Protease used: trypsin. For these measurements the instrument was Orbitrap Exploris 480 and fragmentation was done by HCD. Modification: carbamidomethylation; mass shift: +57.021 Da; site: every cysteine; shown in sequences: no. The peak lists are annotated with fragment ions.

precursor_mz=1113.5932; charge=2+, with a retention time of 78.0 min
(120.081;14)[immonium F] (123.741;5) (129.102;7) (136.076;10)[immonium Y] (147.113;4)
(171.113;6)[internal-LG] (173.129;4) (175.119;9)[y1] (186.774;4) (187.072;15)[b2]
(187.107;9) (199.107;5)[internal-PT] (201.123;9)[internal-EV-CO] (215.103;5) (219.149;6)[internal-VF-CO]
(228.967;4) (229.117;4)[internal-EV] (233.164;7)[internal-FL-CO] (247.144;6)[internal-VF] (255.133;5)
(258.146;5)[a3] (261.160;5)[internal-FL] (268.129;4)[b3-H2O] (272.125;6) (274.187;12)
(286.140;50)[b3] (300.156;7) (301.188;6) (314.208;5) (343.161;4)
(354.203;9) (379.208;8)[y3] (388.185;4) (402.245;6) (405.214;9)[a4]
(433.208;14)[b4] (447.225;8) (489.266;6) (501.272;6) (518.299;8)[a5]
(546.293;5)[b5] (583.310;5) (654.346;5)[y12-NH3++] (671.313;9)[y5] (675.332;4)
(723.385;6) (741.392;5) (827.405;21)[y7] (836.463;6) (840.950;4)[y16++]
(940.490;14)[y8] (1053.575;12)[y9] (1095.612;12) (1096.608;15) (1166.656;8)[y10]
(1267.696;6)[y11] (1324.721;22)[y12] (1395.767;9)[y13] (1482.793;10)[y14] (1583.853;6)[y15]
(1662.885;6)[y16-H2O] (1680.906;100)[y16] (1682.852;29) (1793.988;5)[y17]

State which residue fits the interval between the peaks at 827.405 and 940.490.
Peak-to-peak difference 113.085; matches leucine or isoleucine (L/I), residue mass 113.084.

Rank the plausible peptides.
- GEVFLPTSAGTLLLGVYEGFR - secure

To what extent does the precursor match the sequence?
Since the calculated m/z is 1113.5939, the error works out to -0.6 ppm.